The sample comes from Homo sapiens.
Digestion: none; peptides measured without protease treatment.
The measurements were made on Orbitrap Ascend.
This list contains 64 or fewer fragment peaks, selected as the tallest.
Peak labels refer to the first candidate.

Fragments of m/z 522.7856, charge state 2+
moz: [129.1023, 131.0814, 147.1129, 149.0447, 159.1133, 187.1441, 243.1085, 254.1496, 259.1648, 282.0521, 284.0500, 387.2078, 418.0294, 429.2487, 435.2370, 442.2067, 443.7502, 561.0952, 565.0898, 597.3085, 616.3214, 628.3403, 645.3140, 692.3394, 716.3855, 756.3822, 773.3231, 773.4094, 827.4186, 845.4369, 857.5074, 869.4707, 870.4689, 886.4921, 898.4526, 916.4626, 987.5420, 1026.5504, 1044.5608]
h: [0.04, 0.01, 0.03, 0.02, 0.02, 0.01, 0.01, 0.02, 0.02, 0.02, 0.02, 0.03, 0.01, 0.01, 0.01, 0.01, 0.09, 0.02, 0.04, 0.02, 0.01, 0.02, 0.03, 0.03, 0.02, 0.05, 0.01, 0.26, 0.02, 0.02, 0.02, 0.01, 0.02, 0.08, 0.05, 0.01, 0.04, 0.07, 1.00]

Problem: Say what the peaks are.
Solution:
* 129.10 = y_1-H2O
* 131.08 = a_2
* 147.11 = y_1
* 254.15 = b_3-H2O
* 387.21 = y_7^2+
* 429.25 = y_4
* 435.24 = y_8-NH3^2+
* 442.21 = b_5-H2O
* 443.75 = y_8^2+
* 616.32 = b_6
* 716.39 = y_6
* 756.38 = y_7-NH3
* 773.41 = y_7
* 827.42 = b_8
* 869.47 = y_8-NH3
* 886.49 = y_8
* 898.45 = b_9
* 987.54 = y_9
* 1044.56 = precursor

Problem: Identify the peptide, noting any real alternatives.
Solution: GTIGMRPNAK
Estimated probability: 99%
Runners-up: nothing close

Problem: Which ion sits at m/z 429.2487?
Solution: The ion at m/z 429.2487 is y_4, corresponding to the last 4 residues (PNAK), charge 1+.

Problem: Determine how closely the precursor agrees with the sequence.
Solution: m/z (calc) = 522.7846; error = +2.0 ppm.